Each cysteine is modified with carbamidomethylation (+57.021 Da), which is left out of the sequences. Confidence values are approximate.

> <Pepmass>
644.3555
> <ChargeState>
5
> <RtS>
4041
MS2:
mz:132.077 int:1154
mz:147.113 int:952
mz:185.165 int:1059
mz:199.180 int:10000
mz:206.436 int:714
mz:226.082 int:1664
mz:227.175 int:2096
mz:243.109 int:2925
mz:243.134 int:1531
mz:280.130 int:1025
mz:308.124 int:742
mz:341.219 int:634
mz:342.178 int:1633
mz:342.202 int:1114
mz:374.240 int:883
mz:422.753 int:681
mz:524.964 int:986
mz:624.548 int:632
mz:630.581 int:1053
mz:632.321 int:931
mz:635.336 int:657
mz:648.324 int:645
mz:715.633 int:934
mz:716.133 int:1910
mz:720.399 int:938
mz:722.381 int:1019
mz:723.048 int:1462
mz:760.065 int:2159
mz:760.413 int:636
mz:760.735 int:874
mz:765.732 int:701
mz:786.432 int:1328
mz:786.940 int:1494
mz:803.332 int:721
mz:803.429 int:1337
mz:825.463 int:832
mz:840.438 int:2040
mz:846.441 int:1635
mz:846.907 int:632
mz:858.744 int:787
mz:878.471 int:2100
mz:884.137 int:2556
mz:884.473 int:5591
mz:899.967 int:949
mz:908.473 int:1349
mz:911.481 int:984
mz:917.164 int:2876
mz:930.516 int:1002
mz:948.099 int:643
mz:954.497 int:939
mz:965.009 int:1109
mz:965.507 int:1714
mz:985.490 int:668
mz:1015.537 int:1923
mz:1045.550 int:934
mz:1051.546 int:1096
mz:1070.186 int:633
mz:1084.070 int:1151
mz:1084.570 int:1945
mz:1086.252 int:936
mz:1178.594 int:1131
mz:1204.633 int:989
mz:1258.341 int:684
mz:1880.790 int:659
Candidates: {"LINQVLELQHTLEDLSARVDAVKEENLK": "99%"}
Modified residues: none
Formula: C140H237N39O47
Precursor mass error: +1.8 ppm
Intensity explained: 62%
Marked peaks:
mz,ion
147.113,y1
374.240,y3
632.321,y5
760.413,y6
930.516,y8
1045.550,y9
786.432,y14^2
908.473,y16^2
965.009,y17^2
1015.537,y18^2
1084.070,y19^2
723.048,y19^3
765.732,y20^3
1204.633,y21^2
803.429,y21^3
846.441,y22^3
884.137,y23^3
917.164,y24^3
227.175,b2
341.219,b3
899.967,y16-NH3^2
199.180,a2
243.109,internal-NQ
243.134,internal-LE
342.178,internal-NQV
342.202,internal-VLE
786.940,y14^2+i
884.473,y23^3+i
965.507,y17^2+i
1084.570,y19^2+i

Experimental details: Derived from Homo sapiens. Conditions of this sample: clinical group: histologically normal; time: fetal; material: testis; extract: basic reversed-phase peptide fractionation; method: basic reversed-phase fractionation, LTQ Orbitrap Elite; fraction: 01. enzyme=trypsin. Precursors were fragmented using HCD.